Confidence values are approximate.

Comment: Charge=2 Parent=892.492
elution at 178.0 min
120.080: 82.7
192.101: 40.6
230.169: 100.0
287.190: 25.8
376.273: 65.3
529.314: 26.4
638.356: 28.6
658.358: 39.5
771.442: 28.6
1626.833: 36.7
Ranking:
* [TMT6plex]-GIEELFLDLC[Methylthio]K[TMT6plex]	0.90
Monoisotopic mass: 1782.9666 Da | Matched intensity: 84% | Cleavages seen: 6 of 10 | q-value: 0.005 | Precursor neutral mass: 1782.969 Da | Residues whose order the peaks leave open: I2-E3, F6-D8, L9-C10
Ion assignments: 120.080 = immonium F | 230.169 = cleaved tag | 287.190 = b1 | 376.273 = y1 | 529.314 = b3 | 638.356 = y3 | 658.358 = b4 | 771.442 = b5

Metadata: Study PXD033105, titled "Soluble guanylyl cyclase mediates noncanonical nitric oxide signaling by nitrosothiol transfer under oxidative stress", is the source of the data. Species in the dataset: Mus musculus and Rattus norvegicus. Protease for the digest: trypsin. Instrument of acquisition: Q Exactive HF.